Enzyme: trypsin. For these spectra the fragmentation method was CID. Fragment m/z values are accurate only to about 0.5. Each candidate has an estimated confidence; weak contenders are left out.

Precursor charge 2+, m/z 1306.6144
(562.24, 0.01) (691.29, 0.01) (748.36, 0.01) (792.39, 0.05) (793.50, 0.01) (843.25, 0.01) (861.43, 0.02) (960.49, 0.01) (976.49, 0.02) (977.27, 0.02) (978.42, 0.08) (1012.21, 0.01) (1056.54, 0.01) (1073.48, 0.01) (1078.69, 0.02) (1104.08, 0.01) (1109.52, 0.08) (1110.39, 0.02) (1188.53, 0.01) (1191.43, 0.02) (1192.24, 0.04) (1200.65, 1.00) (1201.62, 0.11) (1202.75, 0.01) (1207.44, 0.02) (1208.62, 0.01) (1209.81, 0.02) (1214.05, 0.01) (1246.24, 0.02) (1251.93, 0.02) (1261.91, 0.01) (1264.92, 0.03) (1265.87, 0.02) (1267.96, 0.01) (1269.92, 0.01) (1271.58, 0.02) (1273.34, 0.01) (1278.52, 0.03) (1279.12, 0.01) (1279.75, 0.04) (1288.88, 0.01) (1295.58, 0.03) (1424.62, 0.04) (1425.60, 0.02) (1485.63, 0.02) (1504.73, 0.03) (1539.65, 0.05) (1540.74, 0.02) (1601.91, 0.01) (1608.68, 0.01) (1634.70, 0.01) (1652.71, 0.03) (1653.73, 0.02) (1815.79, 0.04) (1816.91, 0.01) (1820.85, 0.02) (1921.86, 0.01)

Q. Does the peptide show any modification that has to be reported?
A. No.

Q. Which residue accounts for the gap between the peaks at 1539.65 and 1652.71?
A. That is a gap of 113.06, so it matches leucine or isoleucine (L/I) (residue mass 113.08).

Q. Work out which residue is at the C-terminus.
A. That is lysine (K).

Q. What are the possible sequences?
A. LVPFNPEYLDESVMWTESGDVGK
Confidence: very strong

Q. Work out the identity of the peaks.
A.
y21²⁺ 1200.65
y9 978.42
y10 1109.52
y14 1539.65
y8 792.39
y13 1424.62
y16 1815.79
y15 1652.71
y12 1295.58
y12-NH3 1278.52
y14 iso1 1540.74
b15 1820.85
y15 iso1 1653.73
y13 iso1 1425.60
y10 iso1 1110.39
y7 691.29
y6 562.24
b16 1921.86
y16 iso1 1816.91
y8 iso1 793.50

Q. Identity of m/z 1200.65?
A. m/z 1200.65: y21²⁺, the last 21 residues (PFNPEYLDESVMWTESGDVGK), charge 2+.

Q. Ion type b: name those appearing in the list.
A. b15 and b16.

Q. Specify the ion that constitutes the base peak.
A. Identity of m/z 1200.65: y21²⁺ - the last 21 residues (PFNPEYLDESVMWTESGDVGK), charge 2+.